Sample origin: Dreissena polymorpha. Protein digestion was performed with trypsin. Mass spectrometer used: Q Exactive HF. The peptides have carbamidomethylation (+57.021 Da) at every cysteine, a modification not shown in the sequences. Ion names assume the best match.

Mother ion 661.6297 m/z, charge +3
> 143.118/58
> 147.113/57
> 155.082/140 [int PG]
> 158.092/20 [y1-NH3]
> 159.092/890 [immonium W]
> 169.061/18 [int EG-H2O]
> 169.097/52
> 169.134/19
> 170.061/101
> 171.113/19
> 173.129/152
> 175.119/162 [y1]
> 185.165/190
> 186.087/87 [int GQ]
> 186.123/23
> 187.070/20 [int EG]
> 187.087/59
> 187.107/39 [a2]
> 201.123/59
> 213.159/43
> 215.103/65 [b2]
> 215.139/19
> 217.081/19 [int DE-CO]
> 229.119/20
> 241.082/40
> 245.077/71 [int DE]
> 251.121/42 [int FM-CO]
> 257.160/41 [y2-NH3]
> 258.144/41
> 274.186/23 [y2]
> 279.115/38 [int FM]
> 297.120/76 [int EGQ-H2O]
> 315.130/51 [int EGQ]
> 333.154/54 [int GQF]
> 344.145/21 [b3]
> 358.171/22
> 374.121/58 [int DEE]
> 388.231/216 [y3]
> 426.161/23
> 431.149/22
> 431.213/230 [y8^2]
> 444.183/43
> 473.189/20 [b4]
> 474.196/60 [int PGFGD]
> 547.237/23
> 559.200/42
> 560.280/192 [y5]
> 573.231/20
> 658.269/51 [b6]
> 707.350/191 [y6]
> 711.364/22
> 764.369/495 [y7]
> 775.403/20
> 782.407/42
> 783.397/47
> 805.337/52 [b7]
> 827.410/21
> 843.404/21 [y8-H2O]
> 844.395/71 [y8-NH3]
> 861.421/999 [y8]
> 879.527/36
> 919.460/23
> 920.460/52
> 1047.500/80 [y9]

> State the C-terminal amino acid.
Arginine, R.

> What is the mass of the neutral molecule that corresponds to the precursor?
The value is 1981.867 Da, the product of (m/z − 1.00728) and 3.

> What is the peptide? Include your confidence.
* VDEEGQFMWPGFGDNVR (99%)

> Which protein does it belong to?
phosphoenolpyruvate carboxykinase (GTP) (DPMN_174514, A0A9D4E6I1), residues 539 to 555.

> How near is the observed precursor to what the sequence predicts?
From the calculated m/z, 661.6282, an error of +2.2 ppm follows.